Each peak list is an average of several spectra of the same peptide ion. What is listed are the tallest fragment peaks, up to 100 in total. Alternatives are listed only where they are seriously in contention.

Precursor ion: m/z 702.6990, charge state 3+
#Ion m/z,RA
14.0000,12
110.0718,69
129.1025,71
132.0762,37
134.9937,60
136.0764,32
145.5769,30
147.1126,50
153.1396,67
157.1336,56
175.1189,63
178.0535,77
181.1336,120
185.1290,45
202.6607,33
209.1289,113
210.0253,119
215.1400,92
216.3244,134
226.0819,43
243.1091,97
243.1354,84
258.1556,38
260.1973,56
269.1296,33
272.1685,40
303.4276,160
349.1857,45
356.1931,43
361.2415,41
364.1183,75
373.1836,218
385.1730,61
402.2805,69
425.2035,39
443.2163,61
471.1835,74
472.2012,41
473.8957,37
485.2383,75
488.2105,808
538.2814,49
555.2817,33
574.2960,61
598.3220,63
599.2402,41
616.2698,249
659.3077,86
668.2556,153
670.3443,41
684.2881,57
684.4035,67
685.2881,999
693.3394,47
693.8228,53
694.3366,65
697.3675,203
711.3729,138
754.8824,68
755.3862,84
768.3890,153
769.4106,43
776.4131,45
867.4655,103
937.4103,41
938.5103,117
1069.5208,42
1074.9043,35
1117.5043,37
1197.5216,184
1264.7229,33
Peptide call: LENQLSPATDVAVAPHSSAAK [secure, 99%]
Modified residues: none
Formula: C90H148N26O32
Theoretical neutral mass: 2105.0753 Da
Explained intensity: 21%
Assignments: immonium H (110.0718) | y1-H2O (129.1025) | y1 (147.1126) | a2 (215.1400) | b2 (243.1354) | y7^2 (349.1857) | b4 (485.2383) | b5 (598.3220) | y7 (697.3675) | y15^2 (711.3729) | y16^2 (754.8824) | y16^2 isotope (755.3862) | y8 (768.3890) | y9 (867.4655) | y10 (938.5103) | b10 (1069.5208)

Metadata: Sample organism: Escherichia coli. Which fragmentation method? HCD.